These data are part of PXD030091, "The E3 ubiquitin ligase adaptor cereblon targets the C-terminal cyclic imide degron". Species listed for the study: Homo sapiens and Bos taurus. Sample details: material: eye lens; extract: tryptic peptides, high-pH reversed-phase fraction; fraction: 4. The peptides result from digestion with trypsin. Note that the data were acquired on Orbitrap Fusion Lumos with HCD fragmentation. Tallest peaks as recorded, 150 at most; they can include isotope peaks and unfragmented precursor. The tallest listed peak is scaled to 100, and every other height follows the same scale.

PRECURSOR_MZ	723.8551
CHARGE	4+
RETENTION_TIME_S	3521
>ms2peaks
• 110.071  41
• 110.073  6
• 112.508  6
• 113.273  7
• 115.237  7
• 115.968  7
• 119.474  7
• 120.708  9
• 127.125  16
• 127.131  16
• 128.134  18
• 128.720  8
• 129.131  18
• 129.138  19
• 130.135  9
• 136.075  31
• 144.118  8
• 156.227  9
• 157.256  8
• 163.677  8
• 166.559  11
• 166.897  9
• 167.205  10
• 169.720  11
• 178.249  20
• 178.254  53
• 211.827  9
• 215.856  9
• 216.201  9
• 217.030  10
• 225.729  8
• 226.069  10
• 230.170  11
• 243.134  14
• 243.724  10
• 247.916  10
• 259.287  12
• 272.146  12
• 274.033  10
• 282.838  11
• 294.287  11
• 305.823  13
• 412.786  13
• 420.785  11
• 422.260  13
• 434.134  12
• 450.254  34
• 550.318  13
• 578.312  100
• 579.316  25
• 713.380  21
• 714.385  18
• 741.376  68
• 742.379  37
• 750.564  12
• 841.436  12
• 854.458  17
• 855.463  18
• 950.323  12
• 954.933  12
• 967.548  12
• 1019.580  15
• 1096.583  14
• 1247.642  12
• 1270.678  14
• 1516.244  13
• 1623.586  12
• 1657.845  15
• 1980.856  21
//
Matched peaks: 1247.642 (y(8)+) | 450.254 (b(2)+) | 578.312 (b(3)+) | 741.376 (b(4)+) | 854.458 (b(5)+) | 967.548 (b(6)+) | 1096.583 (b(7)+) | 422.260 (a(2)+) | 550.318 (a(3)+) | 713.380 (a(4)+) | 110.071 (imm. H) | 136.075 (imm. Y) | 230.170 (intact tag) | 127.125 (tag reporter) | 127.131 (tag reporter) | 128.134 (tag reporter) | 129.131 (tag reporter) | 129.138 (tag reporter) | 130.135 (tag reporter) | 579.316 (b(3)+ isotope) | 714.385 (a(4)+ isotope) | 742.379 (b(4)+ isotope) | 855.463 (b(5)+ isotope)
Peptide: (+229.16)-GYQYILEC(+57.02)DHHGGDYK(+229.16)HWR
Confidence in the match: 90%
Modified residues: a TMT 6/10/11-plex tag on the N-terminus, carbamidomethylation on C8 and a TMT 6/10/11-plex tag on K16 | Mass error: -1.9 ppm | Cleavages seen: 7 of 18 | Residues the ladder does not order: G1-Y2, C8-H11, G12-R19